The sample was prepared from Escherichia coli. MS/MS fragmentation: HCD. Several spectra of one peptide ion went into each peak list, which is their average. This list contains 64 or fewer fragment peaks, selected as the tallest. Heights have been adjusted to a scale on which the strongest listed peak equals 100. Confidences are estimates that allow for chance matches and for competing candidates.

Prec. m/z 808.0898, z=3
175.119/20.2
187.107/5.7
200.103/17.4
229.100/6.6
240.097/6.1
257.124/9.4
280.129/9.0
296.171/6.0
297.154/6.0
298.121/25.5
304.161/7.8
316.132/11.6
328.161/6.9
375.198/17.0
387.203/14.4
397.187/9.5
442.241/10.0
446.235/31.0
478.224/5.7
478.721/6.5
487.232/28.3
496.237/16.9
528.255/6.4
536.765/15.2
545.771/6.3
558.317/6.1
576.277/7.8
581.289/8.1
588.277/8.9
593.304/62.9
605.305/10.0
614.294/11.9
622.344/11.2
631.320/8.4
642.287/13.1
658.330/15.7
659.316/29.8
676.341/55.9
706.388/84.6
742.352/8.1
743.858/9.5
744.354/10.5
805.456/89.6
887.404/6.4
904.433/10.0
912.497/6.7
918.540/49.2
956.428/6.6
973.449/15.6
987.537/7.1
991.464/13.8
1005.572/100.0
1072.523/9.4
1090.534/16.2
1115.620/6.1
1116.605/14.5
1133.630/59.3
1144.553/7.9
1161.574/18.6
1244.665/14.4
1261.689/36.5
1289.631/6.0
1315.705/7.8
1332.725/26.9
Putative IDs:
1. QK[+57.0215]QYAPMSVAQQSLVLFAAER - tentative
2. [+57.0215]-QKQYAPMSVAQQSLVLFAAER - speculative
Organism: Escherichia coli
Labelled peaks, taking the likeliest candidate: 175.119 [y1+], 187.107 [SV internal], 200.103 [AQ internal], 229.100 [PM internal], 257.124 [QQ internal], 296.171 [b2-H2O+], 297.154 [y5++], 298.121 [PMS-H2O internal], 304.161 [y2+], 316.132 [PMS internal], 328.161 [AQQ internal], 375.198 [y3+], 387.203 [b6++], 442.241 [b3+], 446.235 [y4+], 487.232 [b8-H2O++], 496.237 [b8++], 536.765 [b9-H2O++], 545.771 [b9++], 558.317 [y10-H2O++], 576.277 [y5-NH3+], 581.289 [b10++], 588.277 [b4-NH3+], 593.304 [y5+], 605.305 [b4+], 614.294 [PMSVAQ internal], 622.344 [y11-H2O++], 658.330 [b5-H2O+], 659.316 [b5-NH3+], 676.341 [b5+], 706.388 [y6+], 743.858 [b13-H2O++], 744.354 [b13-NH3++], 805.456 [y7+], 887.404 [b7-NH3+], 904.433 [b7+], 918.540 [y8+], 973.449 [b8-H2O+], 991.464 [b8+], 1005.572 [y9+], 1072.523 [b9-H2O+], 1090.534 [b9+], 1115.620 [y10-H2O+], 1116.605 [y10-NH3+], 1133.630 [y10+], 1144.553 [b10-NH3+], 1161.574 [b10+], 1244.665 [y11-NH3+], 1261.689 [y11+], 1289.631 [b11+], 1315.705 [y12-NH3+], 1332.725 [y12+]